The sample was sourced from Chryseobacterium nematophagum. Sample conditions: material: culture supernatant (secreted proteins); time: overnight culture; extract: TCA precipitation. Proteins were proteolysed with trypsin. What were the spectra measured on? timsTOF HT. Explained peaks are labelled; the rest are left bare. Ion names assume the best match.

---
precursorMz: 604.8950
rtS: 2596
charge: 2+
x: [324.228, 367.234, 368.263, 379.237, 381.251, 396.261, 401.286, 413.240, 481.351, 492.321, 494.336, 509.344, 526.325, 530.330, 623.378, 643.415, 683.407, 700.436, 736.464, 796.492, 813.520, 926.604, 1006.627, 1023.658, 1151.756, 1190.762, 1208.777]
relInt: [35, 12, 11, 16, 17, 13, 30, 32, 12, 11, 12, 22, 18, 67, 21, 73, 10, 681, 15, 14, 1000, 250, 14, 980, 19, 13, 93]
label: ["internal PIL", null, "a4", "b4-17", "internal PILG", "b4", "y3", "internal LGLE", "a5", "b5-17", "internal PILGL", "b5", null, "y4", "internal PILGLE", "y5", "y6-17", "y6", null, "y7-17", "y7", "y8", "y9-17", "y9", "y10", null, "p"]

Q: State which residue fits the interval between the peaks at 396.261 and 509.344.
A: Between the peaks lies a gap of 113.083, matching leucine or isoleucine (L/I), for which the residue mass is 113.084.

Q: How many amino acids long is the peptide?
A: 11 amino acid residues.

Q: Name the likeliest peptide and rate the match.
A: GKPILGLEIIR (very high)